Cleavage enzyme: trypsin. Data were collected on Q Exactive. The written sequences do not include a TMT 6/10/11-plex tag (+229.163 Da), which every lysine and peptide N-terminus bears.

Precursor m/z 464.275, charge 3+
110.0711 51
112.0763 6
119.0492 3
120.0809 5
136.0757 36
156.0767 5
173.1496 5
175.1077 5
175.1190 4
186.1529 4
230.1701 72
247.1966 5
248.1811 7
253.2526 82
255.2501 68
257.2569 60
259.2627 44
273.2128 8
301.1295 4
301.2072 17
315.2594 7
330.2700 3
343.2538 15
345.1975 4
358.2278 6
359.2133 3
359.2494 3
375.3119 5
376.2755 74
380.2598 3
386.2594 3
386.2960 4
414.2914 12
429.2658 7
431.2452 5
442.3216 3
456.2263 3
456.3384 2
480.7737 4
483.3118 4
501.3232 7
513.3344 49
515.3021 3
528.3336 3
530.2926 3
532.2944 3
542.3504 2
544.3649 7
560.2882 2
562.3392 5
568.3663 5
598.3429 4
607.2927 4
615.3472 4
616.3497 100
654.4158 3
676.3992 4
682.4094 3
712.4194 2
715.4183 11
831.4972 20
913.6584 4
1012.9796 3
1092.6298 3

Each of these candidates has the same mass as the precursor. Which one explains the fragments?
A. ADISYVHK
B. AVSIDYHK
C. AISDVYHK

C fits best. Looking at matched b and y ions, we get 4 for A, 5 for B and 8 for C.

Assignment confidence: 99%
Annotated peaks: 616.3497 (b4), 376.2755 (y1), 230.1701 (cleaved tag), 110.0711 (imm H), 513.3344 (y2), 136.0757 (imm Y), 301.2072 (b1), 414.2914 (b2), 715.4183 (b5), 273.2128 (a1), 501.3232 (b3), 598.3429 (b4-H2O), 386.2960 (a2), 301.1295 (int(YH)), 676.3992 (y3), 483.3118 (b3-H2O), 359.2494 (y1-NH3)